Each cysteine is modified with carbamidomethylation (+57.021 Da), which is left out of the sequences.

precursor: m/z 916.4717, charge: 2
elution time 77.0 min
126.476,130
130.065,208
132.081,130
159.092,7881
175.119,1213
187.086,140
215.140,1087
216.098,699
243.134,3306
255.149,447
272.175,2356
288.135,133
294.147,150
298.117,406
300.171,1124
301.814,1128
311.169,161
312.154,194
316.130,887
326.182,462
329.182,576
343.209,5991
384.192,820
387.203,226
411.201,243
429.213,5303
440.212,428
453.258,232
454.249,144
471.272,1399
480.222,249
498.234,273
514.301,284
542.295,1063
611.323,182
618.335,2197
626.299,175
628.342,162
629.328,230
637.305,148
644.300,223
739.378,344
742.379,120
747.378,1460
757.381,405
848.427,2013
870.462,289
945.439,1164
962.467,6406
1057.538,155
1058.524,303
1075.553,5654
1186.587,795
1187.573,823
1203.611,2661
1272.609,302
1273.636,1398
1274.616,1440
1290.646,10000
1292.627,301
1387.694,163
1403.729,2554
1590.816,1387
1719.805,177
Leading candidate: IEWLSQLNTEFQPAR
Conf.: very high
Mods: none; Elemental formula: C83H126N22O25; Matched intensity: 86%; Bonds covered: 12 of 14; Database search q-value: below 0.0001; Source protein: Pyruvate kinase (SMACR_04927, A0A8S8ZME6); Position in protein: 15-29; Observed mass: 1830.929 Da; Order taken from the database: I1-E2, P13-A14
Annotated peaks:
- 159.092: immonium W
- 175.119: y1
- 215.140: a2
- 216.098: internal SQ
- 243.134: b2
- 272.175: internal WL-CO
- 288.135: internal EW-CO
- 298.117: internal EW-H2O
- 300.171: internal WL
- 311.169: internal LSQ-H2O
- 316.130: internal EW
- 326.182: y3-NH3
- 329.182: internal LSQ
- 343.209: y3
- 387.203: internal WLS
- 411.201: b3-H2O
- 429.213: b3
- 453.258: y4-H2O
- 471.272: y4
- 514.301: a4
- 542.295: b4
- 611.323: b5-H2O
- 618.335: y5
- 629.328: b5
- 739.378: b6-H2O
- 747.378: y6
- 757.381: b6
- 848.427: y7
- 945.439: y8-NH3
- 962.467: y8
- 1057.538: y9-H2O
- 1058.524: y9-NH3
- 1075.553: y9
- 1186.587: y10-NH3
- 1203.611: y10
- 1290.646: y11
- 1403.729: y12

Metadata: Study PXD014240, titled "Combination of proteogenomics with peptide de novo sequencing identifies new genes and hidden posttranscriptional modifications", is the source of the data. Sample species: Sordaria macrospora. The digesting enzyme was trypsin.